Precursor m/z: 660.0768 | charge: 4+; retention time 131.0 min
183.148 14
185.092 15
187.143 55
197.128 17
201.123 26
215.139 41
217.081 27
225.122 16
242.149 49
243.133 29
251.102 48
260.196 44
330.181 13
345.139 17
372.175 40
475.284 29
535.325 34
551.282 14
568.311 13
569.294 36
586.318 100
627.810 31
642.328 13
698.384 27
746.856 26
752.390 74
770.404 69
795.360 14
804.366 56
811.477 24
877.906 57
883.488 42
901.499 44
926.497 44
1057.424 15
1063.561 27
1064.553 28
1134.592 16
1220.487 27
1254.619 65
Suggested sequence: KISEQPSIFDENDAHDLYFQIK [high]
Modifications: none
Formula: C119H177N29O39
Monoisotopic mass: 2636.2758 Da
Error: +0.9 ppm
Cleavages seen: 12 of 21
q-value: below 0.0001
Protein: Translocation protein SEC66 (SEC66, P33754)
Stretches of unproven order: K1-Q5, P6-S7, E11-D13, F19-Q20, I21-K22
Fragment assignments:
y2+: 260.196
y4+: 535.325
y5+: 698.384
y6+: 811.477
y7+: 926.497
y8+: 1063.561
y9+: 1134.592
y12++: 746.856
y13++: 804.366
y14++: 877.906
b5+: 586.318
b7+: 770.404
b8+: 883.488
y13-H2O++: 795.360
b5-H2O+: 568.311
b5-NH3+: 569.294
b7-H2O+: 752.390
int. PS: 185.092
int. IS: 201.123
int. SE: 217.081
int. QI: 242.149
int. SEQ: 345.139

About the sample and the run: The sample analysed here came from Saccharomyces cerevisiae. Conditions of this sample: material: whole cell lysate, affinity pulldown eluate; medium: YPD; time: mid-exponential phase. Protease for the digest: trypsin. Recorded on Q Exactive.